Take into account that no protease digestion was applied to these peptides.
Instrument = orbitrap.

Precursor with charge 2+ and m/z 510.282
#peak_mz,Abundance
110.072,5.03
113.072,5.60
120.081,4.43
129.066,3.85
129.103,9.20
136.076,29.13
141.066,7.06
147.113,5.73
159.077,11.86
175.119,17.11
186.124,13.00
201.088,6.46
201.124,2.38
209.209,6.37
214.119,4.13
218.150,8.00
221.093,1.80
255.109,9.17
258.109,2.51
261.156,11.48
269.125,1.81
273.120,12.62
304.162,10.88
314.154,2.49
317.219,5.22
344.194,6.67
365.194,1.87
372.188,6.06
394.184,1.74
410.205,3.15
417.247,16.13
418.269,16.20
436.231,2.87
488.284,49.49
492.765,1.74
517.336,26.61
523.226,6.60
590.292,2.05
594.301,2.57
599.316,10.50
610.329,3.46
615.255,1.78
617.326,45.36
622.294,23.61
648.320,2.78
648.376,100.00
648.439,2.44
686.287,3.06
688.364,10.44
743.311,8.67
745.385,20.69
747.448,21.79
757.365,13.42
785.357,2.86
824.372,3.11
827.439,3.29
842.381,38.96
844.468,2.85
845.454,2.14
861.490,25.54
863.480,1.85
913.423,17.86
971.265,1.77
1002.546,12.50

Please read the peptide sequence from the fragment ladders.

A precursor at m/z 510.282 with charge 2+ means a neutral mass of 1018.549 Da.

Beginning at water plus a proton (19.018), read the y ions from the C-terminus:
y1 147.113: +128.095 = K
y2 218.150: +71.037 = A
y3 317.219: +99.069 = V
y4 418.269: +101.050 = T
y5 517.336: +99.067 = V
y6 648.376: +131.040 = M
y7 747.448: +99.072 = V
y8 861.490: +114.042 = N
Last y ion to MH+: 158.07 = a gap (could be A + S, or G + T, in either order)

b series, N-terminal residue first, counted from a proton (1.007):
b2 159.077: +158.070 = a gap (could be A + S, or G + T, in either order)
b3 273.120: +114.043 = N
b4 372.188: +99.068 = V

So far the sequence reads [gap 158.070]NVMVTVAK, with masses in place of the unread parts.

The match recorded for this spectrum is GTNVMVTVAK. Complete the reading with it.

The gap of 158.070 is GT, calculated 158.069.
The whole peptide comes to 1018.548 Da, against 1018.549 measured.

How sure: near certain, 99%
Matched peaks: 648.376 [y6]; 517.336 [y5]; 861.490 [y8]; 747.448 [y7]; 418.269 [y4]; 273.120 [b3]; 159.077 [b2]; 129.103 [y1-H2O]; 255.109 [b3-H2O]; 218.150 [y2]; 141.066 [b2-H2O]; 344.194 [a4]; 372.188 [b4]; 147.113 [y1]; 317.219 [y3]; 844.468 [y8-NH3]; 201.124 [y2-NH3]